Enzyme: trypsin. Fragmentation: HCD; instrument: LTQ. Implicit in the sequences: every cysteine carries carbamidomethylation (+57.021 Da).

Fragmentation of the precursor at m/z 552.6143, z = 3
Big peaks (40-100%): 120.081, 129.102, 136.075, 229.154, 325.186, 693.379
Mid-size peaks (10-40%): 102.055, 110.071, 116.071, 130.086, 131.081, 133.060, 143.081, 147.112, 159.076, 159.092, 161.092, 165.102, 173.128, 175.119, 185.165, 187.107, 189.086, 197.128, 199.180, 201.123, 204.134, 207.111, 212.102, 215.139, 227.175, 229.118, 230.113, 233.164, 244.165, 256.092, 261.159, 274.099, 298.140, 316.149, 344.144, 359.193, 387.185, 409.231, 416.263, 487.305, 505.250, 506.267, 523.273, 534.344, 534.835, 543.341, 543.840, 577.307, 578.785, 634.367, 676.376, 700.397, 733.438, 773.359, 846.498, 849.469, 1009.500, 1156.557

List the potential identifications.
ASDLIFCGVGLNPHR
Conf.: confident

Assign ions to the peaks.
175.12 [y1+], 409.23 [y3+], 523.27 [y4+], 693.38 [y6+], 849.47 [y8+], 1009.50 [y9+], 505.25 [y9++], 1156.56 [y10+], 578.79 [y10++], 159.08 [b2+], 274.10 [b3+], 387.19 [b4+], 256.09 [b3-H2O+], 131.08 [a2+], 359.19 [a4+], 298.14 [internal-SDL-H2O], 316.15 [internal-SDL], 325.19 [internal-LNP], 110.07 [H immonium], 120.08 [F immonium]

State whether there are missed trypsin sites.
It has none.